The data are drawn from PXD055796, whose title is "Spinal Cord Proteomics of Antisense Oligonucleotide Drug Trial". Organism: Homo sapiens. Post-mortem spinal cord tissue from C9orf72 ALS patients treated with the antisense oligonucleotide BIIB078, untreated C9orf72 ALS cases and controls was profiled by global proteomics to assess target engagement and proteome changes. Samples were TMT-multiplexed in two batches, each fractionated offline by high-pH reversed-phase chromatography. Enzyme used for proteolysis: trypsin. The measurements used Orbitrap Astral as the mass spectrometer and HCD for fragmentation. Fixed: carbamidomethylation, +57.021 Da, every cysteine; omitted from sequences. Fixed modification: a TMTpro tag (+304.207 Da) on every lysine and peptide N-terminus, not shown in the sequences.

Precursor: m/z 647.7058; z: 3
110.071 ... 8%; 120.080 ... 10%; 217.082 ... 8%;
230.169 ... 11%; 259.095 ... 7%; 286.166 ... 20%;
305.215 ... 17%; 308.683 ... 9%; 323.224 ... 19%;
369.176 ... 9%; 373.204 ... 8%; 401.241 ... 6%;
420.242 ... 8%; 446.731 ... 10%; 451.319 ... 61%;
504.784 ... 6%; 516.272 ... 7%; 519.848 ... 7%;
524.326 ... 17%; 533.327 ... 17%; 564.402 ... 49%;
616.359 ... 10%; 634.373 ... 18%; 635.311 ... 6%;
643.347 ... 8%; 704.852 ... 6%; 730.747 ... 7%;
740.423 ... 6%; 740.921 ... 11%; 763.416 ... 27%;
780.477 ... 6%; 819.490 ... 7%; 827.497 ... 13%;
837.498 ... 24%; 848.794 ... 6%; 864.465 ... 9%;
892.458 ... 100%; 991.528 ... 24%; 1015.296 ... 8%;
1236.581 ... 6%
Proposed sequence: DLTEEVIGSELK, 0.99
PTMs: only the fixed ones
Formula: C73[13C]14H147N15[15N]4O29
Theoretical neutral mass: 1940.0963 Da
Protein: Sialidase-3 (NEU3, Q9UQ49)
Protein positions: 143-154
Interpreted peaks: 892.458 = b(5), 451.319 = y(1), 564.402 = y(2), 763.416 = b(4), 837.498 = y(5), 991.528 = b(6), 634.373 = b(3), 533.327 = b(2), 305.215 = intact tag, 616.359 = b(3)-H2O, 864.465 = a(5), 420.242 = b(1), 217.082 = SE internal, 259.095 = EE internal, 819.490 = y(5)-H2O, 780.477 = y(4)